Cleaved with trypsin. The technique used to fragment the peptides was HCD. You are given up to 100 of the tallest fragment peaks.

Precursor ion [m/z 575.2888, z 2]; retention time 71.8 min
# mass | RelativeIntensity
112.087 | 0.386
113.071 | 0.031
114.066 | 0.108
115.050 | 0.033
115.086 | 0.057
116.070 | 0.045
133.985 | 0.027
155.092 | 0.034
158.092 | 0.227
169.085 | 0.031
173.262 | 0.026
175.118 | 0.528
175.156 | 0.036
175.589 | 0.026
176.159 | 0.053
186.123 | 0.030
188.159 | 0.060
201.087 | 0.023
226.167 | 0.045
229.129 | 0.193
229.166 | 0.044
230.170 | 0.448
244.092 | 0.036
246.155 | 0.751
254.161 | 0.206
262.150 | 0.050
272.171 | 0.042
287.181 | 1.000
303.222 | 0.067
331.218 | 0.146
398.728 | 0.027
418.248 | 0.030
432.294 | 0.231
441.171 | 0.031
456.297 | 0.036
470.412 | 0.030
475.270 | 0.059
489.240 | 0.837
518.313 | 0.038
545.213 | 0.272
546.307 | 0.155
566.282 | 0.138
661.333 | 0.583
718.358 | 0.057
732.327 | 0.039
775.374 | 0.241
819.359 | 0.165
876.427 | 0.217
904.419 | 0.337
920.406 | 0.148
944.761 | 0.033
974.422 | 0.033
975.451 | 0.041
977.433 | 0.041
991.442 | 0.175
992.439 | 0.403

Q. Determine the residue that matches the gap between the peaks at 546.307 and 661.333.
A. The interval measures 115.026 and matches aspartate (D), residue mass 115.027.

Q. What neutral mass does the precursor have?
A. Evaluating 2 × (m/z − 1.00728) gives 1148.563 Da.

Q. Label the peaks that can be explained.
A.
* 112.09 = imm. R-NH3
* 115.05 = GG internal
* 158.09 = y1-NH3
* 175.12 = y1
* 201.09 = EA internal
* 229.13 = y2-NH3
* 230.17 = intact tag
* 244.09 = GAD internal
* 246.16 = y2
* 303.22 = a1
* 331.22 = b1
* 418.25 = b2
* 475.27 = b3
* 489.24 = y5
* 518.31 = a4
* 546.31 = b4
* 566.28 = precursor-H2O^2
* 661.33 = b5
* 718.36 = b6
* 732.33 = y8
* 775.37 = b7
* 819.36 = y9
* 876.43 = a8
* 904.42 = b8
* 975.45 = b9

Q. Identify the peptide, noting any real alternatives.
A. (tmt)-TSGADGGEAR, 0.99

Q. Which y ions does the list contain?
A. y1, y2, y5, y8 and y9.

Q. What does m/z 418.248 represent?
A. m/z 418.248 is due to b2, that is, the first 2 residues (TS), charge 1+.

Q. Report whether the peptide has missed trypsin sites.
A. No missed cleavages.